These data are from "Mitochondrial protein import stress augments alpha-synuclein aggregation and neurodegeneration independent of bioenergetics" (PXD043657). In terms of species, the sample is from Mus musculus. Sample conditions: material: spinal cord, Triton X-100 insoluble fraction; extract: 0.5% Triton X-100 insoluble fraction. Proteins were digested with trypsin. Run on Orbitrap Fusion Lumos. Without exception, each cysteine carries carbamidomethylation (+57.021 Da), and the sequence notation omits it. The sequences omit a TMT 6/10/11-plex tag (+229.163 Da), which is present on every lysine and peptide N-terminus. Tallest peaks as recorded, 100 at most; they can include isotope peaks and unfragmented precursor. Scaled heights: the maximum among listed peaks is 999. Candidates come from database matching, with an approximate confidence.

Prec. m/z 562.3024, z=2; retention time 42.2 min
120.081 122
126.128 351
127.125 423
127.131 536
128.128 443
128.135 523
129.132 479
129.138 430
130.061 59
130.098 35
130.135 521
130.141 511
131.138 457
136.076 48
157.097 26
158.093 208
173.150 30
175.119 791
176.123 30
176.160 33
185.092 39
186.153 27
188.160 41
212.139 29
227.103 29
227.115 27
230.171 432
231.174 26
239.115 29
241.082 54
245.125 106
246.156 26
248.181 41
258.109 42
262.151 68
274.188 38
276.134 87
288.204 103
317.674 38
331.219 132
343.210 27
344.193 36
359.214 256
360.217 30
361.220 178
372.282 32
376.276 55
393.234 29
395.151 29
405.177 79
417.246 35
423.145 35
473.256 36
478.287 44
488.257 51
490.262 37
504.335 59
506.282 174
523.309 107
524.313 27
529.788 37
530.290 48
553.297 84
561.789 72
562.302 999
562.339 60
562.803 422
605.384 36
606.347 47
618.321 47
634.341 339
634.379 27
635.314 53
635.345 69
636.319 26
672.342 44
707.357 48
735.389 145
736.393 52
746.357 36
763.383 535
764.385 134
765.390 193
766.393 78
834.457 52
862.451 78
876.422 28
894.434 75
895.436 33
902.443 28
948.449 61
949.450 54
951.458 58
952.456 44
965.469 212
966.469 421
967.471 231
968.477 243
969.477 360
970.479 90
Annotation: 175.119 y1 +R, 262.151 y2 +S, 361.220 y3 +V, 490.262 y4 +E, 618.321 y5 +Q, 765.390 y6 +F, 359.214 b1 +E, 506.282 b2 +F, 634.341 b3 +Q, 763.383 b4 +E, 862.451 b5 +V, 158.093 y1-17, 245.125 y2-17, 343.210 y3-18, 344.193 y3-17, 746.357 b4-17, 331.219 a1, 478.287 a2, 606.347 a3, 735.389 a4, 834.457 a5, 553.297 parent-18^2+, 562.302 parent^2+, 258.109 int QE, 276.134 int FQ, 405.177 int FQE, 120.081 imm F, 230.171 tag ion, 126.128 tag reporter, 127.125 tag reporter, 127.131 tag reporter, 128.128 tag reporter, 128.135 tag reporter, 129.132 tag reporter, 129.138 tag reporter, 130.135 tag reporter, 130.141 tag reporter, 131.138 tag reporter, 176.123 y1 M+1, 231.174 tag ion M+1, 360.217 b1 M+1, 562.803 parent^2+ M+1, 635.345 b3 M+1, 736.393 a4 M+1, 764.385 b4 M+1, 766.393 y6 M+1
Leading candidate: EFQEVSR (99%)
PTMs: only the fixed ones
Formula: C46[13C]4H79N12[15N]O16
Theoretical neutral mass: 1122.5872 Da
Precursor error: +2.7 ppm
Explained intensity: 75%
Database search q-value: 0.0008
Protein: Dystonin (Dst, Q91ZU6)
Residues: 4997-5003
Observed mass: 1122.590 Da
Residues the ladder does not order: none